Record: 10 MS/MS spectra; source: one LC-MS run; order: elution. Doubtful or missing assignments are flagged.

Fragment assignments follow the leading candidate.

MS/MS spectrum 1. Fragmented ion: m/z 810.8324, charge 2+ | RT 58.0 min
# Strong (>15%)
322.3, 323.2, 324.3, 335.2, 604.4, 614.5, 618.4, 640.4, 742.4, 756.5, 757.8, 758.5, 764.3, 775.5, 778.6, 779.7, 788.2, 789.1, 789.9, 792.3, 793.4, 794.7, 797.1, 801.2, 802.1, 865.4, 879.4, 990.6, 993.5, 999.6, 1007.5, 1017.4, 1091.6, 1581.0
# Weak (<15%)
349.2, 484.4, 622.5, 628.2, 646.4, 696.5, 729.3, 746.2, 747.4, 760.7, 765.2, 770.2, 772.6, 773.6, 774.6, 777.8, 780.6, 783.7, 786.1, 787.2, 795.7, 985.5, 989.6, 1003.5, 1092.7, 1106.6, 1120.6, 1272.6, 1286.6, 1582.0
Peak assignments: no assignments
Candidate: unassigned
Observed mass: 1619.650 Da

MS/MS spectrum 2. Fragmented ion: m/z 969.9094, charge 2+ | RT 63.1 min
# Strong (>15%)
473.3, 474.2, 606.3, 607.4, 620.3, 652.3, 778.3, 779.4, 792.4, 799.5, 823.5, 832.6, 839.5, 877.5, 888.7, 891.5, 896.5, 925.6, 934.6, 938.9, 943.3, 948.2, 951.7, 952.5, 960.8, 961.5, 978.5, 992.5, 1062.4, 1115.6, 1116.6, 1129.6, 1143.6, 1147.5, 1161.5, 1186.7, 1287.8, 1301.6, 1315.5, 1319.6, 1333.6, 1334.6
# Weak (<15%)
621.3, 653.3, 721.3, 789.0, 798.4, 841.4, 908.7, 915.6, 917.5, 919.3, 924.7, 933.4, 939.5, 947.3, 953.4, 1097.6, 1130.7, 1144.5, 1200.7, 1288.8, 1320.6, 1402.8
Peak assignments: 606.3: y5, 607.4: y5 13C, 652.3: b5, 721.3: y6, 778.3: y7, 779.4: y7 13C, 832.6: y15++, 877.5: y8, 933.4: a8, 960.8: p-H2O++, 978.5: y9, 1062.4: b9, 1115.6: y10, 1116.6: y10 13C, 1143.6: b10-H2O, 1144.5: b10-H2O 13C, 1161.5: b10, 1186.7: y11, 1287.8: y12, 1288.8: y12 13C, 1315.5: b12-H2O, 1333.6: b12, 1334.6: b12 13C, 1402.8: y13
Candidate: TC[Propionamide]TC[Carbamidomethyl]DTAHTVGDGLTC[Carbamidomethyl]R [0.90]
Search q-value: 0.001
Protein's organism: Homo sapiens
Observed mass: 1937.804 Da
Order not shown by the fragments: T1-C2, T3-C4, G13-R17

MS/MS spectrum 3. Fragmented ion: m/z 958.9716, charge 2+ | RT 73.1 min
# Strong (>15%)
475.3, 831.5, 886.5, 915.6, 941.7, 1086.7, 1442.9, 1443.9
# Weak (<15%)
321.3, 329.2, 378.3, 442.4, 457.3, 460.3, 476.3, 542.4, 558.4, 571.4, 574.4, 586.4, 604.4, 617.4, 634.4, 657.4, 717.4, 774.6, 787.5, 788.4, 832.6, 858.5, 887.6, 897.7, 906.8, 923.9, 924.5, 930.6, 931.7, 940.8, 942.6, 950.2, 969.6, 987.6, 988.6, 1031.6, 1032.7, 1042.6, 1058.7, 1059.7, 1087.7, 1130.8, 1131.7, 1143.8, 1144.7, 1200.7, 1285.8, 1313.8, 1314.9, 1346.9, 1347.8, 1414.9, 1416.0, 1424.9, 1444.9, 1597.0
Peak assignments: 321.3: y2, 378.3: y3, 442.4: b4, 457.3: y4-H2O, 475.3: y4, 476.3: y4 13C, 571.4: b5, 586.4: y5-H2O, 604.4: y5, 717.4: y6, 774.6: y7, 787.5: b7, 788.4: b7 13C, 831.5: y8, 832.6: y8 13C, 858.5: a8, 886.5: b8, 887.6: b8 13C, 930.6: y9, 931.7: y9 13C, 950.2: p-H2O++, 969.6: b9-H2O, 987.6: b9, 988.6: b9 13C, 1031.6: y10, 1032.7: y10 13C, 1058.7: a10, 1086.7: b10, 1087.7: b10 13C, 1130.8: y11, 1131.7: y11 13C, 1143.8: b11, 1144.7: b11 13C, 1200.7: b12, 1285.8: a13, 1313.8: b13, 1314.9: b13 13C, 1424.9: b14-H2O, 1442.9: b14, 1443.9: b14 13C, 1597.0: b16
Candidate: VRGEESEVTVGGLEPGC[Propionamide]K [0.75] or other [0.25]
Observed mass: 1915.929 Da

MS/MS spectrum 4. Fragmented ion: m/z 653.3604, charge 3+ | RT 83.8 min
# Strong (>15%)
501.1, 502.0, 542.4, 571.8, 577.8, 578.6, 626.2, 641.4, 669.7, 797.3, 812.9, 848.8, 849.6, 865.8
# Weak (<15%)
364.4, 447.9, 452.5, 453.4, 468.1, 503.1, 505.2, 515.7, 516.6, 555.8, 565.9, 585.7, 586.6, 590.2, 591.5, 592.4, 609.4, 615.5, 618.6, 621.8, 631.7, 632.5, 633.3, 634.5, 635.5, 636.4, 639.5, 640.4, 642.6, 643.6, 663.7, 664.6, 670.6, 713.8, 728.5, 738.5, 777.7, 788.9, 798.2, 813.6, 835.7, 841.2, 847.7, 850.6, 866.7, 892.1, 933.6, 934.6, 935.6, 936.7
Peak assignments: no assignments
Candidate: unknown
Observed mass: 1957.059 Da

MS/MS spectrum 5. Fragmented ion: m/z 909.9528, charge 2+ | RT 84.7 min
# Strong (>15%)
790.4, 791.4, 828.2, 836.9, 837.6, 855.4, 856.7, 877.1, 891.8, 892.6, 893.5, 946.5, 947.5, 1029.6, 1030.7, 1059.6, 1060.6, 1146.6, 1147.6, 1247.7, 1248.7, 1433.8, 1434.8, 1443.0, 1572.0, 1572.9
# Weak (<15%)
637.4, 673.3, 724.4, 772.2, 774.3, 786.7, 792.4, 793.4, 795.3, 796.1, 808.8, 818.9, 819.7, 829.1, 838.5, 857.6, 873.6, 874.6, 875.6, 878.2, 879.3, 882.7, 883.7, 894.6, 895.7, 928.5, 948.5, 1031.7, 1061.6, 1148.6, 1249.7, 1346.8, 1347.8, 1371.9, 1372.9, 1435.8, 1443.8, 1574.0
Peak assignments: 673.3: b7, 774.3: y14++, 790.4: y7, 791.4: y7 13C, 873.6: b9, 928.5: y8-H2O, 946.5: y8, 947.5: y8 13C, 1029.6: b10, 1030.7: b10 13C, 1059.6: y9, 1146.6: y10, 1147.6: y10 13C, 1247.7: y11, 1248.7: y11 13C, 1346.8: y12, 1371.9: b13, 1433.8: y13, 1434.8: y13 13C
Candidate: GQSISVTSIRPC[Propionamide]AAETQ [0.70] or other [0.30]
Observed mass: 1817.891 Da

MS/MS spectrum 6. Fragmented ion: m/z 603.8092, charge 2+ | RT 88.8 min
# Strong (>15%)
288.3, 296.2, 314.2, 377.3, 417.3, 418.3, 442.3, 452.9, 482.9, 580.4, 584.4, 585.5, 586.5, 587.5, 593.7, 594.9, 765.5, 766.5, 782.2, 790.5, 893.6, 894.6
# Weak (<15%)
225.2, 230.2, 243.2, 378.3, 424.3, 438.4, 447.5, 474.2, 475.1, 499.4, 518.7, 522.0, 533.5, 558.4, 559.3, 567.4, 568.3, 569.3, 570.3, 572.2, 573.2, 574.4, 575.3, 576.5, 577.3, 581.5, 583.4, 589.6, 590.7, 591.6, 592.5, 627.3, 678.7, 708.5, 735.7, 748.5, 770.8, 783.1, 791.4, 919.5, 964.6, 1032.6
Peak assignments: 225.2: b2-H2O, 243.2: b2, 288.3: y2, 296.2: b3-H2O, 314.2: b3, 417.3: y3, 424.3: b4-H2O, 438.4: y7-H2O++, 442.3: b4, 447.5: y7++, 482.9: y8++, 499.4: b5, 533.5: y9++, 580.4: y4, 581.5: y4 13C, 594.9: p-H2O++, 627.3: b6, 708.5: y5, 748.5: y6-NH3, 765.5: y6, 766.5: y6 13C, 790.5: b7, 791.4: b7 13C, 893.6: y7, 894.6: y7 13C, 919.5: b8, 964.6: y8, 1032.6: b9
Candidate: [Formyl]-ITAQGQYELR [0.85] or other [0.15]
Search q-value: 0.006
Protein's organism: Homo sapiens
Observed mass: 1205.604 Da
Order not shown by the fragments: none

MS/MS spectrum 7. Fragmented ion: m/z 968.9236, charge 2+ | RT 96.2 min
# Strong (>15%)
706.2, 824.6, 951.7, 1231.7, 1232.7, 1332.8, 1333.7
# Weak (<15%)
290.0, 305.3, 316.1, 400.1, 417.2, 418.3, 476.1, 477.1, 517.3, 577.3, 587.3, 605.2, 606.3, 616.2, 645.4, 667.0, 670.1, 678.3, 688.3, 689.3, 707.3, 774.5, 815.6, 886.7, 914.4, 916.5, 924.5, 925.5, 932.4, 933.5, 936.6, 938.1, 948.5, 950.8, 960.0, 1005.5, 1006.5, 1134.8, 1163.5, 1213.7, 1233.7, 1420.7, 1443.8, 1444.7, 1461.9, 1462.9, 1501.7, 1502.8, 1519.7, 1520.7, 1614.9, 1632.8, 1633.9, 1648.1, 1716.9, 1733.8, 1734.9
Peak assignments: 290.0: b2, 305.3: y3, 418.3: y4, 476.1: b3, 477.1: b3 13C, 517.3: y5, 577.3: a4, 587.3: b4-H2O, 605.2: b4, 606.3: b4 13C, 645.4: y6, 667.0: y12++, 678.3: a5, 688.3: b5-H2O, 689.3: b5-H2O 13C, 706.2: b5, 707.3: b5 13C, 774.5: y7, 824.6: y14++, 914.4: b7-H2O, 932.4: b7, 948.5: y8, 960.0: p-H2O++, 1005.5: y9, 1006.5: y9 13C, 1134.8: y10, 1163.5: b9, 1213.7: y11-H2O, 1231.7: y11, 1232.7: y11 13C, 1332.8: y12, 1333.7: y12 13C, 1420.7: b11, 1443.8: y13-H2O, 1444.7: y13-NH3, 1461.9: y13, 1462.9: y13 13C, 1501.7: b12-H2O, 1519.7: b12, 1520.7: b12 13C, 1614.9: b13-H2O, 1632.8: b13, 1633.9: b13 13C, 1733.8: b14, 1734.9: b14 13C
Candidate: C[Carbamidomethyl]EWETPEGC[Propionamide]EQVLTGK [0.90]
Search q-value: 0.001
Protein's organism: Homo sapiens
Observed mass: 1935.833 Da
Order not shown by the fragments: C1-E2, G15-K16

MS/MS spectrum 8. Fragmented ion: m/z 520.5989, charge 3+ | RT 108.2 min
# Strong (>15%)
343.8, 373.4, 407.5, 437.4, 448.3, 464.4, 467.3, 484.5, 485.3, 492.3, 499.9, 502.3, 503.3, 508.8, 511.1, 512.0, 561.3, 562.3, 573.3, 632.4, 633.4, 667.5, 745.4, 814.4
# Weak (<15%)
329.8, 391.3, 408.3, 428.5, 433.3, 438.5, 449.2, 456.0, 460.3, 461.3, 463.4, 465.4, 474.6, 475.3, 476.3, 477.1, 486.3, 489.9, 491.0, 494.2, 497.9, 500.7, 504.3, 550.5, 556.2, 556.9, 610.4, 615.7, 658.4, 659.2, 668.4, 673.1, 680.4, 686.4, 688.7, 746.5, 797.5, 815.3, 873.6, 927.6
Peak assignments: 373.4: y7++, 448.3: y4, 449.2: y4 13C, 556.9: b10++, 561.3: y5, 562.3: y5 13C, 573.3: b5, 632.4: y6, 633.4: y6 13C, 658.4: a6, 686.4: b6, 745.4: y7, 746.5: y7 13C, 797.5: b7-H2O
Candidate: ITENDIQ[Deamidated]IALDDAK [0.70] or ITENDIQIALDDAK picked at isotope +1 [0.25]
Either deamidation, or the instrument picked a heavier isotope.
Protein's organism: Homo sapiens
Observed mass: 1558.775 Da

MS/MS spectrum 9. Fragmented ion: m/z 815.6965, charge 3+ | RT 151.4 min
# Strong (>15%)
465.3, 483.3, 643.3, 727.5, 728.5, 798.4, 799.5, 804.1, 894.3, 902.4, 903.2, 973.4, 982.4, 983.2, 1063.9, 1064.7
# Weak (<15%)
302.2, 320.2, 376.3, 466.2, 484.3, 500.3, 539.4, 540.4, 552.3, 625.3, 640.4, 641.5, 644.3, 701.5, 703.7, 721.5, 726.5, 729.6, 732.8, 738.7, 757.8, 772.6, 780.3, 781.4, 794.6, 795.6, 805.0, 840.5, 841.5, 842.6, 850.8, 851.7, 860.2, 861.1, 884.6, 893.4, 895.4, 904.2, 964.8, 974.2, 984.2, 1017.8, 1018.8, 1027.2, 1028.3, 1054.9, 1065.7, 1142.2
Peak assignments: 302.2: b3-H2O, 320.2: b3, 376.3: y3, 465.3: b4-H2O, 466.2: b4-H2O 13C, 483.3: b4, 484.3: b4 13C, 539.4: y4, 625.3: b5-H2O, 640.4: y5, 643.3: b5, 727.5: y6, 794.6: b14-H2O++ or y14-NH3++, 840.5: y7, 902.4: y16++, 982.4: y17++, 1063.9: y18++
Candidate: [Formyl]-FGSYC[Carbamidomethyl]PTTC[Carbamidomethyl]GIADFLSTYQTK [0.85] or other [0.15]
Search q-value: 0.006
Protein's organism: Homo sapiens
Observed mass: 2444.068 Da
Order not shown by the fragments: F1-S3, P6-F14, Q19-K21

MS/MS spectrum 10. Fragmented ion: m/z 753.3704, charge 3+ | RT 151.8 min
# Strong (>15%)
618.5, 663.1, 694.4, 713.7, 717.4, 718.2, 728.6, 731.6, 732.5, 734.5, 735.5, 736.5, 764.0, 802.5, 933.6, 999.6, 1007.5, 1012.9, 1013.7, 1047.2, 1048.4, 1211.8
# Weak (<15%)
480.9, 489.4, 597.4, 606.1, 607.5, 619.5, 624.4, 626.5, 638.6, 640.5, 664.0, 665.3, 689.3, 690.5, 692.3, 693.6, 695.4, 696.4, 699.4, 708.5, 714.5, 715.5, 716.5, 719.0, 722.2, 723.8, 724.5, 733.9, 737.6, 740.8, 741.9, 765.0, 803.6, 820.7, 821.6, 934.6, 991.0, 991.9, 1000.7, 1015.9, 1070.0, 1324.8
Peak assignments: 489.4: y4, 618.5: y5, 619.5: y5 13C, 663.1: b11++, 728.6: b12++, 731.6: y6, 764.0: b13++, 802.5: y7, 803.6: y7 13C, 820.7: b14++, 933.6: y8, 934.6: y8 13C, 999.6: b17++, 1015.9: y17++, 1047.2: b18-H2O++, 1324.8: b11
Candidate: VQLSNDFDEYIMAIEQTIK picked at isotope +1 [0.85] or other [0.15]
Protein's organism: Homo sapiens
Observed mass: 2257.089 Da (M+1 peak)
Order not shown by the fragments: V1-Q2, L3-I11, Q16-T17, I18-K19

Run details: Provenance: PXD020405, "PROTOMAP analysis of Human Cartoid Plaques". Organism of origin: Homo sapiens. The study compares the proteome of ruptured (ulcerated) regions of human carotid atherosclerotic plaques with stable plaque tissue from the same specimens, using the PROTOMAP approach. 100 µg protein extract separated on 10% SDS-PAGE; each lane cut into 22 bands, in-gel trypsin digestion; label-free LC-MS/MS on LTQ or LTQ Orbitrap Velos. Recorded for this sample: material: carotid atherosclerotic plaque tissue; clinical group: carotid atherosclerosis; method: SDS-PAGE in-gel tryptic digest, label-free LC-MS/MS; fraction: gel band 1. The digest was prepared with trypsin. The peptide ions were fragmented by CID. The fragment scans are low resolution (about ±0.5 m/z).